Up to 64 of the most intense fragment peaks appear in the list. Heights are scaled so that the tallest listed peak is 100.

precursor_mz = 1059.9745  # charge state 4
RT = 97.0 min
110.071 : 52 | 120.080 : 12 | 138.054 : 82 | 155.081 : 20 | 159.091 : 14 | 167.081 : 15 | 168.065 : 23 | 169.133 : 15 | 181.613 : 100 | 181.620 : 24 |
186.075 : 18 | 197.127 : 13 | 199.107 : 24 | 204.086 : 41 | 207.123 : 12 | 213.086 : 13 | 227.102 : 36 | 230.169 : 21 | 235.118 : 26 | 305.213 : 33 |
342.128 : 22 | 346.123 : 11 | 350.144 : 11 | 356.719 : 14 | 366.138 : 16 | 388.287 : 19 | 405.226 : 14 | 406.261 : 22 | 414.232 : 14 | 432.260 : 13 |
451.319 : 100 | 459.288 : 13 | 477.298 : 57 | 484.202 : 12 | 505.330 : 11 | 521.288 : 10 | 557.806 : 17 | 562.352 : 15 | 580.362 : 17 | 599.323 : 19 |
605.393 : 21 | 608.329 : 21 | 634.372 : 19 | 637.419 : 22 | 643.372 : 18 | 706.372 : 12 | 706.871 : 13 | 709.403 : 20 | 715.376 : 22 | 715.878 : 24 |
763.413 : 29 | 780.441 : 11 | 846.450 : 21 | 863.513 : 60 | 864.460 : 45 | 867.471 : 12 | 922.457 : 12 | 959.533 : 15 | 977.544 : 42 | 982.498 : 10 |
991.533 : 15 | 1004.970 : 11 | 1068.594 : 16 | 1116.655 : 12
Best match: [TMTpro]-SLEETLHT[Phospho]VDLSS[Phospho]DDDLPHDEEALEDSAEEK[TMTpro] [35%] / [TMTpro]-SLEETLHT[Phospho]VDLS[Phospho]SDDDLPHDEEALEDSAEEK[TMTpro] [35%] / [TMTpro]-SLEETLHTVDLS[Phospho]S[Phospho]DDDLPHDEEALEDSAEEK[TMTpro] [30%]
The fragments leave the site open.
Species: Homo sapiens
Neutral mass: 4235.869 Da
Peak identities under the best match: 451.319 = y1 | 110.071 = immonium H | 864.460 = b5 | 977.544 = b6 | 305.213 = tag ion | 763.413 = b4 | 846.450 = b5-H2O | 709.403 = y3 | 599.323 = b8-H3PO4++ | 634.372 = b3 | 557.806 = b7++ | 580.362 = y2 | 562.352 = y2-H2O | 959.533 = b6-H2O | 706.871 = b10-H3PO4++ 13C | 867.471 = y5 | 706.372 = b10-H3PO4++ | 505.330 = b2 | 350.144 = int. PHD | 780.441 = y4 | 982.498 = y6

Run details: In terms of species, the sample is from Homo sapiens. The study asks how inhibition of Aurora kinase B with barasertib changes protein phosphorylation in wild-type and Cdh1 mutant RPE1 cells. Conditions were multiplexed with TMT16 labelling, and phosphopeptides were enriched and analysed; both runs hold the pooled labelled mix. Enzymatic digestion was performed using trypsin. Acquired on Orbitrap Eclipse with HCD.